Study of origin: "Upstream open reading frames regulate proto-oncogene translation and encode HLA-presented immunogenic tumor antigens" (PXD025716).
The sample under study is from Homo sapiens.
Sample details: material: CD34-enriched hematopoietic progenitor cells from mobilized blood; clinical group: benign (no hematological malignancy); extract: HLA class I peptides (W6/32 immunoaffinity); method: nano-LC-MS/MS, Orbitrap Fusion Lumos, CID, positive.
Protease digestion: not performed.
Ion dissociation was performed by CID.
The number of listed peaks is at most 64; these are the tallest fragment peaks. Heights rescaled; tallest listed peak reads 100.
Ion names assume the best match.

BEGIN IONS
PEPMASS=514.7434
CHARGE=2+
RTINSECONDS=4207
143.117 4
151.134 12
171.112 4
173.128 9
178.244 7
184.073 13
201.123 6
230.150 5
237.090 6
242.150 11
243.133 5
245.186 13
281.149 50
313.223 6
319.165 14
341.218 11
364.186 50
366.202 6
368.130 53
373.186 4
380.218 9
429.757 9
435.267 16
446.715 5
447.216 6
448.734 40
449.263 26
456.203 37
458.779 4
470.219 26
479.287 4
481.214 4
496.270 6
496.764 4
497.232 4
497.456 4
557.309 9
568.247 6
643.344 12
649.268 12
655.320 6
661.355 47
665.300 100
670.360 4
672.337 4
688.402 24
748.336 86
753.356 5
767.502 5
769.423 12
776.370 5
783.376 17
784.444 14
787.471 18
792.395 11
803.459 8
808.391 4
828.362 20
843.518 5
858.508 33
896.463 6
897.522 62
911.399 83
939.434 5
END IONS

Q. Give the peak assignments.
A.
a_2: 173.128
b_2: 201.123
y_2: 237.090
b_3: 364.186
y_3: 368.130
y_4: 481.214
y_5: 568.247
b_6-H2O: 643.344
b_6: 661.355
y_6: 665.300
b_7: 792.395
y_7: 828.362
b_8: 939.434

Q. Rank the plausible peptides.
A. SLYPSIMM[+15.9949]A
Certainty: 95%
Likely co-fragmented peptide: GLAVKEWLL/2 at m/z 514.81, with b_2 171.112, b_3 242.150, y_2 245.186, b_4 341.218, y_5 688.402, y_6 787.471, y_7 858.508, b_8 897.522